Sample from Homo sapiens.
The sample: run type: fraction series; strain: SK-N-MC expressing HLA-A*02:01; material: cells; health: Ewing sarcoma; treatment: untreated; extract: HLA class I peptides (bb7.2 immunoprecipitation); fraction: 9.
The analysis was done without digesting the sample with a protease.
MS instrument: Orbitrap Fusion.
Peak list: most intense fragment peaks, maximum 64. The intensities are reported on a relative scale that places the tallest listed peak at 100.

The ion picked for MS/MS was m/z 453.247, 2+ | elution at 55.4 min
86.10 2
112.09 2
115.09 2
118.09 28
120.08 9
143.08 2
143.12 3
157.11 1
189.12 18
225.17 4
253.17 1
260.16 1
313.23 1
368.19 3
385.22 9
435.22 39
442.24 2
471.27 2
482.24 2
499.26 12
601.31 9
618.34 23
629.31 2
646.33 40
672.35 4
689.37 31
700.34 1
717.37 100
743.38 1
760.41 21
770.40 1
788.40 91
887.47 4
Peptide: RLDGGFAAV (almost certain)
Modifications: none | Chemical formula: C40H64N12O12 | Source protein: Ribosome assembly protein METTL17, mitochondrial (METTL17, Q9H7H0) | Protein's organism: Homo sapiens | Measured neutral mass: 904.479 Da | Order not shown by the fragments: R1-D3
Assigned peaks: [(86.10, "immonium L/I"), (112.09, "immonium R-NH3"), (115.09, "AA-CO internal"), (118.09, "y1"), (120.08, "immonium F"), (143.08, "AA internal"), (189.12, "y2"), (253.17, "b2-NH3"), (260.16, "y3"), (368.19, "b3-NH3"), (385.22, "b3"), (442.24, "b4"), (471.27, "a5"), (482.24, "b5-NH3"), (499.26, "b5"), (618.34, "a6"), (629.31, "b6-NH3"), (646.33, "b6"), (689.37, "a7"), (700.34, "b7-NH3"), (717.37, "b7"), (760.41, "a8"), (770.40, "b8-H2O"), (788.40, "b8")]